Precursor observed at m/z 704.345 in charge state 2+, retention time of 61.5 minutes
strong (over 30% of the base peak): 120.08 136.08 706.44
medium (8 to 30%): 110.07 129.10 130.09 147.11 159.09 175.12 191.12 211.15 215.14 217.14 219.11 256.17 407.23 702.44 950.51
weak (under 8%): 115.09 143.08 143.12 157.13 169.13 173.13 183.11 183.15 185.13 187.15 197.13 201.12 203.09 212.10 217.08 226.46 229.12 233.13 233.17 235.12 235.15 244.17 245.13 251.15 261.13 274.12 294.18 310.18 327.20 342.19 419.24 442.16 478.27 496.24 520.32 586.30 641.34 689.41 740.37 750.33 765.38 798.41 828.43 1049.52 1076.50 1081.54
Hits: {"AFLDYYDIPYK": "50%", "AFLDYYDLPYK": "50%"}
Precursor neutral mass: 1406.675 Da
Annotated peaks for the leading candidate: y1 (147.11); y2 (310.18); y3 (407.23); y4 (520.32); y6 (798.41); y8 (1076.50); b2 (219.11); y1-H2O (129.10); y1-NH3 (130.09); a2 (191.12); DYY internal (442.16); immonium F (120.08); immonium Y (136.08)

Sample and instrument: The proteins had been digested by trypsin. How were the ions fragmented? By HCD.